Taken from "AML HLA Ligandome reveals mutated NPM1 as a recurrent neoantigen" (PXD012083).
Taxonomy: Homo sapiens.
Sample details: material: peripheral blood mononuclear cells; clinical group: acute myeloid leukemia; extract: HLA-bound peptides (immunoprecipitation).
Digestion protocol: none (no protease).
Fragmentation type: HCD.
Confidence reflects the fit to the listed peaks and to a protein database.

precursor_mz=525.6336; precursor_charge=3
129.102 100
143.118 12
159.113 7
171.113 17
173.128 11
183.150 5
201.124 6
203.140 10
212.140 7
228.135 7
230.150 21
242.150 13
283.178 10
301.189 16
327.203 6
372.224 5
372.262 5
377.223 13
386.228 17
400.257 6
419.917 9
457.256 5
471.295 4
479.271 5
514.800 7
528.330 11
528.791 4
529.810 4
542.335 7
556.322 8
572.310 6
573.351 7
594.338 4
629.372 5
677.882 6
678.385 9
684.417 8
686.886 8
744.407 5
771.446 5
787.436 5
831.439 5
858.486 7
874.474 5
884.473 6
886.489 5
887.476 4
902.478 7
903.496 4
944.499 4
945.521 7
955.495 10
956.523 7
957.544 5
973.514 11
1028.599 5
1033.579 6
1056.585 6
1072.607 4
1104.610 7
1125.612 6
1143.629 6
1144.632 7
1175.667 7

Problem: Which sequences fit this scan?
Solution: TKAVAASKERSGVSLA
Confidence: near certain, 99%

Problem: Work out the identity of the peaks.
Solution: 203.140 is y2 | 212.140 is b2-H2O | 230.150 is b2 | 242.150 is int(AVA) | 283.178 is b3-H2O | 301.189 is b3 | 372.262 is a4 | 400.257 is b4 | 471.295 is b5 | 542.335 is b6 | 556.322 is b11-H2O²⁺ | 629.372 is b7 | 677.882 is b14-H2O²⁺ | 678.385 is b14-NH3²⁺ | 686.886 is b14²⁺ | 886.489 is b9 | 1033.579 is y10 | 1104.610 is y11 | 1175.667 is y12